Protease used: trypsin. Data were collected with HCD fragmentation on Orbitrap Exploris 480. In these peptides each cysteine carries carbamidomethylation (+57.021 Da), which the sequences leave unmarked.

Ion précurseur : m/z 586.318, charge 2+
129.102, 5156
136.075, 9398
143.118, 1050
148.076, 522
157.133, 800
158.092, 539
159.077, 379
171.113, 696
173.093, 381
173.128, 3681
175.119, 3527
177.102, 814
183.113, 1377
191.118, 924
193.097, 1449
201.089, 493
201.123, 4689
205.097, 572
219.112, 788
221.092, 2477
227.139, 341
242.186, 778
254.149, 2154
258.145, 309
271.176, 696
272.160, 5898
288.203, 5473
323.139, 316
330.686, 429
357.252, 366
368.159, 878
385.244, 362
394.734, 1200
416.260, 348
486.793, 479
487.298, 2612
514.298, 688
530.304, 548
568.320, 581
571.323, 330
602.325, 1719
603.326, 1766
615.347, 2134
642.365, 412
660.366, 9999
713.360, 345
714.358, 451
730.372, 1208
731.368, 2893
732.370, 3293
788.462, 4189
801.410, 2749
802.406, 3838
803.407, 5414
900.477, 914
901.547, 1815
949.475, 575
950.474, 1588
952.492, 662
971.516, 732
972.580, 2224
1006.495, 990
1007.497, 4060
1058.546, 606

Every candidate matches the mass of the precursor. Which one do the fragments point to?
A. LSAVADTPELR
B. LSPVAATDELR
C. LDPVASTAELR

A, that is, LSAVADTPELR. For the b and y ions, the match counts are 11 for A, 5 for B and 3 for C.

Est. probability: 99%
Marked peaks: 158.09 [y1-NH3+] | 173.13 [a2+] | 175.12 [y1+] | 183.11 [b2-H2O+] | 201.12 [b2+] | 254.15 [b3-H2O+] | 258.15 [int. SAV] | 271.18 [y2-NH3+] | 272.16 [b3+] | 288.20 [y2+] | 514.30 [y4+] | 615.35 [y5+] | 730.37 [y6+] | 801.41 [y7+] | 900.48 [y8+] | 971.52 [y9+] | 1058.55 [y10+]